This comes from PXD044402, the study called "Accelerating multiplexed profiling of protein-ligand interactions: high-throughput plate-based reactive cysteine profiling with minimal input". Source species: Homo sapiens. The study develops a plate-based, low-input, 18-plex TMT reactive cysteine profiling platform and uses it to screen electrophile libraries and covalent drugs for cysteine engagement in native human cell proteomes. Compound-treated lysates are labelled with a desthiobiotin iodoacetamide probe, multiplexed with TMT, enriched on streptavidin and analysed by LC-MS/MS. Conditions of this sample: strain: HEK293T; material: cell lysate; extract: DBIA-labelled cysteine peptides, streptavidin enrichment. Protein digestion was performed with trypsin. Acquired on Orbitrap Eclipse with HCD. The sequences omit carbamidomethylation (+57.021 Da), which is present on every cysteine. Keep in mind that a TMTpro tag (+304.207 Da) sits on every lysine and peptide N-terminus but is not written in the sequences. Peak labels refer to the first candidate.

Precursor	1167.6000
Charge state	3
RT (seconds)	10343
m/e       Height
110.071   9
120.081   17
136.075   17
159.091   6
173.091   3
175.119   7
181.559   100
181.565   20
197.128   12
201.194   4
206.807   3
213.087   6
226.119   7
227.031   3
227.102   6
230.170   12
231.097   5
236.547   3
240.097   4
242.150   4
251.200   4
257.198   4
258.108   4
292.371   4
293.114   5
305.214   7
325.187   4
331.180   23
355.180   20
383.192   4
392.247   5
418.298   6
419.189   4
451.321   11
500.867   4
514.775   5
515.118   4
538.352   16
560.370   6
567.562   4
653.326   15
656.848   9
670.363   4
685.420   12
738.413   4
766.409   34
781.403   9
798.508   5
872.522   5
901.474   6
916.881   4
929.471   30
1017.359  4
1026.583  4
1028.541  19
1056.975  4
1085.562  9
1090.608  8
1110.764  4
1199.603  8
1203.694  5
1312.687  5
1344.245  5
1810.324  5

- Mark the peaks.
  * 451.321 = y1 +K
* 538.352 = y2 +S
* 685.420 = y3 +F
* 798.508 = y4 +L
* 1090.608 = y6 +YE
* 1203.694 = y7 +I
* 392.247 = b1 +S
* 653.326 = b3 +CT
* 766.409 = b4 +L
* 929.471 = b5 +Y
* 1028.541 = b6 +V
* 1085.562 = b7 +G
* 1199.603 = b8 +N
* 1312.687 = b9 +L
* 738.413 = a4
* 901.474 = a5
* 120.081 = F immonium
* 136.075 = Y immonium
* 305.214 = whole tag

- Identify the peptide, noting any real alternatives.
  SCTLYVGNLSFYTTEEQIYELFSK 99%

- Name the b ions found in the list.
  b1, b3, b4, b5, b6, b7, b8 and b9.

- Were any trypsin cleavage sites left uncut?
  No.

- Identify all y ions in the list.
  y1, y2, y3, y4, y6 and y7.

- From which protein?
  Nuclear cap-binding protein subunit 2 (NCBP2, P52298), residues 39 to 62.